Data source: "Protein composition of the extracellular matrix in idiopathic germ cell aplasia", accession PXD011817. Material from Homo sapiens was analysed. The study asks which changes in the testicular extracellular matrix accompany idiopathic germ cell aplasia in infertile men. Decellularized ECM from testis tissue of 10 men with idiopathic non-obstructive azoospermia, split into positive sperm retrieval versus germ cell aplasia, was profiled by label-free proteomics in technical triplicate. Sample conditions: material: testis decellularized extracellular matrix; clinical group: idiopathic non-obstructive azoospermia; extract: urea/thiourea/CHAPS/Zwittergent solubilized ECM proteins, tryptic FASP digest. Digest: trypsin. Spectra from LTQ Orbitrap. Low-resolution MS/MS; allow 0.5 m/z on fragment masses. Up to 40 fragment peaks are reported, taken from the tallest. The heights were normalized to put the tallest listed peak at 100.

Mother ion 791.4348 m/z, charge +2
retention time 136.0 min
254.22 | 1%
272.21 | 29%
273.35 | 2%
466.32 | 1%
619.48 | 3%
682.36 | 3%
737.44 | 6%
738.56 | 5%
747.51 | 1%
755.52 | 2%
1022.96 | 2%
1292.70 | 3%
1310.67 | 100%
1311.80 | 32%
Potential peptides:
#1 VFAVVITDGRHDPR [tentative]
Measured neutral mass: 1580.855 Da
Matched peaks:
254.22 → y2-H2O
272.21 → y2
737.44 → y6
1292.70 → b12-H2O
1310.67 → b12
1311.80 → b12 isotope